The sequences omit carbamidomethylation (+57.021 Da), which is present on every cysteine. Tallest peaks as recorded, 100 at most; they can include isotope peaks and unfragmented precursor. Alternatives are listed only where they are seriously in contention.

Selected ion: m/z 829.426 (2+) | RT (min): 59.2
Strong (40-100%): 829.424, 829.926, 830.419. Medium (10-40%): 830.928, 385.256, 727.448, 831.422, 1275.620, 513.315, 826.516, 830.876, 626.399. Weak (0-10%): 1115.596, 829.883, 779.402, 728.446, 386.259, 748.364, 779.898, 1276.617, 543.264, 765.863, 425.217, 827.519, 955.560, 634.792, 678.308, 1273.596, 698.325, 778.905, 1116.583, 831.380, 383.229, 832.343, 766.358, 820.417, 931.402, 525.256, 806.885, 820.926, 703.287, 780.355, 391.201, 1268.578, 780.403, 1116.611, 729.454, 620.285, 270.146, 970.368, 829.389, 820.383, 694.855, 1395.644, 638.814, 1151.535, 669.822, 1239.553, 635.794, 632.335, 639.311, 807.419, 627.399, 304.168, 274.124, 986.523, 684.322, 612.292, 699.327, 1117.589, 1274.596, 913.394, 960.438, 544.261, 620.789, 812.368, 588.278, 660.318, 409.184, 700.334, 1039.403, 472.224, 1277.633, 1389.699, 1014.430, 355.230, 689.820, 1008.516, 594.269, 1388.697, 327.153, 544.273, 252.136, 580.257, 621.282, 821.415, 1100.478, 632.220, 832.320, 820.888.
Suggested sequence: TPALCCEVTLQPLR
Confidence: high, 99%
PTMs: only the fixed ones; Formula: C70H120N20O22S2; Share of listed intensity explained: 57%; Bonds covered: 10 of 13; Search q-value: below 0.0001; Observed mass: 1656.837 Da; Order not shown by the fragments: P2-A3, P12-R14
Assigned peaks: 252.136 -> b3-H2O, 270.146 -> b3, 274.124 -> int LC, 383.229 -> b4, 385.256 -> y3, 386.259 -> y3 iso1, 513.315 -> y4, 525.256 -> b5-H2O, 543.264 -> b5, 626.399 -> y5, 627.399 -> y5 iso1, 694.855 -> y11^2, 703.287 -> b6, 727.448 -> y6, 728.446 -> y6 iso1, 729.454 -> y6 iso2, 778.905 -> y13^2, 779.402 -> y13^2 iso1, 779.898 -> y13^2 iso2, 780.403 -> y13^2 iso3, 820.417 -> precursor-H2O^2, 820.926 -> precursor-H2O^2 iso1, 826.516 -> y7, 827.519 -> y7 iso1, 829.424 -> precursor^2, 829.926 -> precursor^2 iso1, 832.343 -> b7, 913.394 -> b8-H2O, 931.402 -> b8, 955.560 -> y8, 1014.430 -> b9-H2O, 1115.596 -> y9, 1273.596 -> b11, 1274.596 -> b11 iso1, 1275.620 -> y10, 1276.617 -> y10 iso1, 1388.697 -> y11, 1389.699 -> y11 iso1

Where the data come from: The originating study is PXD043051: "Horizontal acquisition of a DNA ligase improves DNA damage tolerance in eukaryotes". organism=Adineta vaga. Recorded for this sample: material: whole animal soluble protein extract. Cleavage enzyme: trypsin. Data were collected on timsTOF Pro.